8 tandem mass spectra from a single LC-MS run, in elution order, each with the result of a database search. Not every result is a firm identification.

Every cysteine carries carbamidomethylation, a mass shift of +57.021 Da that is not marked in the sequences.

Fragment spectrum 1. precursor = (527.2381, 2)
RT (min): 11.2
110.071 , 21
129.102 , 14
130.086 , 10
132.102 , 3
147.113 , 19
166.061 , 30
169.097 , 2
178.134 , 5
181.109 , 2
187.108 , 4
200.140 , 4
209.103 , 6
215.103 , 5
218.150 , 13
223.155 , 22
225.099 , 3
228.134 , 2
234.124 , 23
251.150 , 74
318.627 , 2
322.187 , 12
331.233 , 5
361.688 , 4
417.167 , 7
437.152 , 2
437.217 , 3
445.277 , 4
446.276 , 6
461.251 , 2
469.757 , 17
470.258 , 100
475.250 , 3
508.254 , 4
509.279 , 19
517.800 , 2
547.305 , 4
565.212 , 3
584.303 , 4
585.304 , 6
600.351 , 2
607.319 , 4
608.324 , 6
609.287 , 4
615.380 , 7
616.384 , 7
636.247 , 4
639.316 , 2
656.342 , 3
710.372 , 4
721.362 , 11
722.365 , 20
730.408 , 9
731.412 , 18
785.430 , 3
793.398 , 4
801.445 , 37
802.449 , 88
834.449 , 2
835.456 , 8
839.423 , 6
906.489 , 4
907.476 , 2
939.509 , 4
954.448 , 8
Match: M[Oxidation]M[Oxidation]AAQAQSAI
Probability: 0.40
Precursor neutral mass: 1052.462 Da
Annotation:
132.102  y1
437.152  b4
565.212  b5
636.247  b6
Probable second peptide in the scan: LHADAVNLAK, 2+, precursor 526.30. Ions: y1 147.113, y2 218.150, b2 251.150, b3 322.187, y3 331.233, b4 437.217, y4 445.277, b5 508.254, b6 607.319, y6 615.380, b7 721.362, y7 730.408, y8 801.445, b8 834.449

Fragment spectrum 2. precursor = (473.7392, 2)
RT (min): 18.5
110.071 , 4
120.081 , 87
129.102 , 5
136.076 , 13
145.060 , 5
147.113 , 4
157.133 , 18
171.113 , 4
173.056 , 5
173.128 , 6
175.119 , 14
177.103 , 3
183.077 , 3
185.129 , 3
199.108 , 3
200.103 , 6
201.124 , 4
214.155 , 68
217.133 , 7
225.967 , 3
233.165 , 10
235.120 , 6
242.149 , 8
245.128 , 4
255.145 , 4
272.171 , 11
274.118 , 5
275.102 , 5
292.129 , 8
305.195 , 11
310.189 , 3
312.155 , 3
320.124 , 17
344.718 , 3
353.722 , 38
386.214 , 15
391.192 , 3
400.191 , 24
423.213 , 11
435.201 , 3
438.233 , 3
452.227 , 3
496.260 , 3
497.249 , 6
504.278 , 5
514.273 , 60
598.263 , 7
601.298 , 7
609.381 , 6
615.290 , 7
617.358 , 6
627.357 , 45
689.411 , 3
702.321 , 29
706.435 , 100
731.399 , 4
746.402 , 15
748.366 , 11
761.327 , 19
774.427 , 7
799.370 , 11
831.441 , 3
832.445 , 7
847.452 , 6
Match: GDFLQPNR
Probability: 0.80
Precursor neutral mass: 945.464 Da
Annotation:
120.081  imm(F)
145.060  a2
173.056  b2
175.119  y1
292.129  a3
320.124  b3
386.214  y3
496.260  y4-H2O
497.249  y4-NH3
514.273  y4
627.357  y5
774.427  y6
Probable second peptide in the scan: VTELLTDR, 2+, precursor 473.76. Ions: b2 201.124, y3 391.192, y4 504.278, y5 617.358, y6 746.402, y7 847.452

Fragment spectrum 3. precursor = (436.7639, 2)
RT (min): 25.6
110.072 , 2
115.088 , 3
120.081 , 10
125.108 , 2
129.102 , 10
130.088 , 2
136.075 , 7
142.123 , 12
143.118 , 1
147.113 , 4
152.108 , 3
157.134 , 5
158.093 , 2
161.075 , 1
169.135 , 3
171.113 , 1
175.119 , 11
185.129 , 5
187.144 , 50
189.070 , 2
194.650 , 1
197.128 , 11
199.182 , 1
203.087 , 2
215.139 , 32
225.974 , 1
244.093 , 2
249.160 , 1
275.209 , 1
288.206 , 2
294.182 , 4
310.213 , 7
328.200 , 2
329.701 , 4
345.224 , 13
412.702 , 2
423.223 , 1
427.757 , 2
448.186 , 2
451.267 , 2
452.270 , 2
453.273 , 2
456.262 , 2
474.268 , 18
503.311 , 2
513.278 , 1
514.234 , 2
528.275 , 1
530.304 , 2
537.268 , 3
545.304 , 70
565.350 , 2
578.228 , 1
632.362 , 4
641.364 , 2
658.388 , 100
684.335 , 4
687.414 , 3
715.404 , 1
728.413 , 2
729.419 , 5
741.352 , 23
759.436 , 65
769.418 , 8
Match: ITIAEGLR
Probability: 0.99
Backbone bonds with an ion: 7 of 7 | Precursor neutral mass: 871.513 Da
Annotation:
143.118  internal-GL-CO
157.134  internal-IA-CO
158.093  y1-NH3
171.113  internal-GL
175.119  y1
185.129  internal-IA
187.144  a2
197.128  b2-H2O
215.139  b2
288.206  y2
310.213  b3-H2O
328.200  y3-NH3
329.701  y6(2+)
345.224  y3
427.757  parent-H2O(2+)
474.268  y4
528.275  y5-NH3
545.304  y5
641.364  y6-NH3
658.388  y6
759.436  y7
Probable second peptide in the scan: MGFNEFK, 2+, precursor 436.70. Ions: y1 147.113, b2 189.070, y2 294.182, y3 423.223, y4 537.268, y5 684.335, y6 741.352

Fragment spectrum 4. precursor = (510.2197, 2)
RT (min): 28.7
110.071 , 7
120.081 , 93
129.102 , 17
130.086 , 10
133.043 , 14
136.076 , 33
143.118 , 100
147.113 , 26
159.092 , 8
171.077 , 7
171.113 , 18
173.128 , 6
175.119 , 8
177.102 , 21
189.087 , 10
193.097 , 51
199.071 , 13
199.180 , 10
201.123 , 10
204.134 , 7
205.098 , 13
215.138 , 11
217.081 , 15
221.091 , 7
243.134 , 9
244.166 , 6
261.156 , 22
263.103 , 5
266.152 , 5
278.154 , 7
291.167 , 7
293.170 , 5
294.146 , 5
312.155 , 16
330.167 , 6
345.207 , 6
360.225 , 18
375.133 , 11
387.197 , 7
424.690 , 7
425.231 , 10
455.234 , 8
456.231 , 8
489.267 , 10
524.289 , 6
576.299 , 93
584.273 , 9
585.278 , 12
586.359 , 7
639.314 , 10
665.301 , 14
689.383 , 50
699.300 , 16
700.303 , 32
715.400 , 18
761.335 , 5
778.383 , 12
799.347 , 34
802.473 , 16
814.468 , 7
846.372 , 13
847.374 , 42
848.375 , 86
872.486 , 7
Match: GYCDVFMK
Probability: 0.80
Precursor neutral mass: 1018.425 Da
Annotation:
120.081  imm(F)
129.102  y1-H2O
130.086  y1-NH3
133.043  imm(C(cam))
136.076  imm(Y)
147.113  y1
193.097  a2
221.091  b2
278.154  y2
375.133  internal-CDV
524.289  y4
639.314  y5
799.347  y6
Probable second peptide in the scan: ESLLSEVGGK, 2+, precursor 509.77. Ions: y2 204.134, b2 217.081, y3 261.156, b3 330.167, y4 360.225, y5 489.267, y6 576.299, y7 689.383

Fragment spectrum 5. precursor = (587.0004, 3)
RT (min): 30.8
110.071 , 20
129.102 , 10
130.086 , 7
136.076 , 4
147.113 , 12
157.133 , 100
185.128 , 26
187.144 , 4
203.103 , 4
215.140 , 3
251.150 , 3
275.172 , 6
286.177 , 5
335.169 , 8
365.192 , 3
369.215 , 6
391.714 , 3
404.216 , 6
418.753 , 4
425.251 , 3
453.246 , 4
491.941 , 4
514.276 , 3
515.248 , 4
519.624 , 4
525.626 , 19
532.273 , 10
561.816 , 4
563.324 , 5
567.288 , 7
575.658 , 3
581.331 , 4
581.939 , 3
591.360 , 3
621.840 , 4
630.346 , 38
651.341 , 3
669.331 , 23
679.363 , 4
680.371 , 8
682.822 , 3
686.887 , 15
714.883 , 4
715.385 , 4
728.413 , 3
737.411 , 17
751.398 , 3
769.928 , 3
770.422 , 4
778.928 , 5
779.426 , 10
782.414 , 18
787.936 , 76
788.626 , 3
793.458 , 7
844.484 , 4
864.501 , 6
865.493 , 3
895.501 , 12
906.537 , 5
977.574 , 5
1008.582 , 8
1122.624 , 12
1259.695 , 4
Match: no confident match
Precursor neutral mass: 1757.979 Da

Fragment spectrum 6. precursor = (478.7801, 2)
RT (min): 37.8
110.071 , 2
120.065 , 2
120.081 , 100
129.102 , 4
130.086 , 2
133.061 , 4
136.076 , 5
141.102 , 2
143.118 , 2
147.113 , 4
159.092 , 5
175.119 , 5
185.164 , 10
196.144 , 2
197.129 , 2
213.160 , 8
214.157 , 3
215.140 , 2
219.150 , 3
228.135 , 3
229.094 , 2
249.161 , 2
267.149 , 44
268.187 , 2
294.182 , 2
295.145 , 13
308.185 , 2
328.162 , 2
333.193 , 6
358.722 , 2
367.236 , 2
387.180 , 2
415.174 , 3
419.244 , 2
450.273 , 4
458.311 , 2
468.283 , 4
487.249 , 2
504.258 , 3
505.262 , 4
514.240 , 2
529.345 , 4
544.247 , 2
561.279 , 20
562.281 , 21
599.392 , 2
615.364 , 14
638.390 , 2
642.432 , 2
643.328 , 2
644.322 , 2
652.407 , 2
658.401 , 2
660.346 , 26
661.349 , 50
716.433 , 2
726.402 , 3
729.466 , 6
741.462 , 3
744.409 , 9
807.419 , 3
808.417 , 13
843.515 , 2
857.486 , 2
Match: VLEPVLMR
Probability: 0.65
Precursor neutral mass: 955.546 Da
Annotation:
175.119  y1
185.164  a2
213.160  b2
308.185  y5(2+)
419.244  y3
615.364  y5
726.402  y6-H2O
744.409  y6
857.486  y7

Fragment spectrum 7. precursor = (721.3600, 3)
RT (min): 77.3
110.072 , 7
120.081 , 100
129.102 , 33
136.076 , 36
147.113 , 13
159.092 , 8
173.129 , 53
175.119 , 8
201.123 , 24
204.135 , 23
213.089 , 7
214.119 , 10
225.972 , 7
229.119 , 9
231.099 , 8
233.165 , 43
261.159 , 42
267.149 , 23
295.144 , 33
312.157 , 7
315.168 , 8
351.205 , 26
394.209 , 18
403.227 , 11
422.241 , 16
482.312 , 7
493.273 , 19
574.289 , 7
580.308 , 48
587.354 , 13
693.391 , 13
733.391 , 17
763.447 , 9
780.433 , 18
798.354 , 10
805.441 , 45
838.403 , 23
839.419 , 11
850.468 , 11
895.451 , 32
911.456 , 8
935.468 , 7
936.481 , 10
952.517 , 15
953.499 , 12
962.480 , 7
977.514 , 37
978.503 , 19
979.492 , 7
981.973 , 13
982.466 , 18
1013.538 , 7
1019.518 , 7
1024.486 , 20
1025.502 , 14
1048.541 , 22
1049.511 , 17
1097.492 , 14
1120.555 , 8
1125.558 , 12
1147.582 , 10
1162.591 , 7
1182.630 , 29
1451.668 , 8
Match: LFVGGLSFDTTEDSLSAAFGK
Probability: 0.99
Backbone bonds with an ion: 14 of 20 | Precursor neutral mass: 2161.058 Da
Annotation:
120.081  imm(F)
129.102  y1-H2O
147.113  y1
204.135  y2
214.119  internal-VGG
233.165  a2
261.159  b2
315.168  internal-GGLS
351.205  y3
422.241  y4
493.273  y5
580.308  y6
587.354  b6
693.391  y7
780.433  y8
895.451  y9
936.481  b9
1019.518  b10-H2O
1024.486  y10
1120.555  b11-H2O
1125.558  y11
1451.668  b14-H2O

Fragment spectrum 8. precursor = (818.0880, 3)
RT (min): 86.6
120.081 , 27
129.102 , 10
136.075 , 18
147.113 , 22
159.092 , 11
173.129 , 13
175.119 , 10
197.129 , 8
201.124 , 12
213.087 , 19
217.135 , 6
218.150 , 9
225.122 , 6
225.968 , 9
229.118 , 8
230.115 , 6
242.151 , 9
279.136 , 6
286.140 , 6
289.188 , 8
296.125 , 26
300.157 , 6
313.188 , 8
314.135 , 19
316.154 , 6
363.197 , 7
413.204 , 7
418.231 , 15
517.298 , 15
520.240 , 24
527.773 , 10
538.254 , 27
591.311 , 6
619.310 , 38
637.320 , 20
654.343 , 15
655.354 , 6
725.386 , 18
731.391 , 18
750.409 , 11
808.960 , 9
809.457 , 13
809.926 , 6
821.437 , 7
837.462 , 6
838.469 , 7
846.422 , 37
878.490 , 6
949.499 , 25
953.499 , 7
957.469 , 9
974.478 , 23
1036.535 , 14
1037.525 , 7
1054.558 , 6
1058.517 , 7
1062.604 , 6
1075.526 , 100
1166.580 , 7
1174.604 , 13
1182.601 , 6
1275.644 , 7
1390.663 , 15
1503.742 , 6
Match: not identified
Precursor neutral mass: 2451.242 Da

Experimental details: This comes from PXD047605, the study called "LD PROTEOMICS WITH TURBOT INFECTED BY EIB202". The sample was prepared from Scophthalmus maximus. Conditions of this sample: material: liver lipid droplets; time: 48 hours post-injection; treatment: PBS injection (control). Proteins were subjected to digestion with trypsin. MS/MS on Q Exactive HF, fragmentation by HCD.